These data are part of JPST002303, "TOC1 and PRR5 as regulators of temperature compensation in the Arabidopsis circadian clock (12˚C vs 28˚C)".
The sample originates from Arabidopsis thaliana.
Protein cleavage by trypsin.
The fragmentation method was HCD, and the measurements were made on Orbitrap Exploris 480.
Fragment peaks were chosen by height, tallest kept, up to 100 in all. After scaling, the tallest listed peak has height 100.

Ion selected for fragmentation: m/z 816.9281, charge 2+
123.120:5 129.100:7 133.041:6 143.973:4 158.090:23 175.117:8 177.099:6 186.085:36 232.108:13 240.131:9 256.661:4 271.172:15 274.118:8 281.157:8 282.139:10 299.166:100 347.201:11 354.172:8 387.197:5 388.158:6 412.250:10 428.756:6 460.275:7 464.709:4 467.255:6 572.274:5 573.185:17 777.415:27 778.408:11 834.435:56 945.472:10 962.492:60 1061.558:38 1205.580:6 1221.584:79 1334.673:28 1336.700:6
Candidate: NALIC[+57.0215]VQGPGYITAR (very high, 99%)
Formula: C71H117N21O21S
Calculated monoisotopic mass: 1631.8454 Da
Precursor mass error: -2.3 ppm
Bond coverage: 9 of 14
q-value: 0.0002
Protein: DNA-directed RNA polymerase subunit alpha (rpoA, P56762)
Marked peaks: 299.166 b3 | 1221.584 y11 | 962.492 y9 | 834.435 y8 | 1061.558 y10 | 186.085 b2 | 1334.673 y12 | 777.415 y7 | 158.090 a2 | 271.172 a3 | 347.201 y3 | 412.250 b4 | 945.472 y9-NH3 | 282.139 b3-NH3 | 274.118 internal IC[+57.0215] | 175.117 y1 | 281.157 b3-H2O | 388.158 internal C[+57.0215]VQ | 133.041 imm C(cam) | 572.274 b5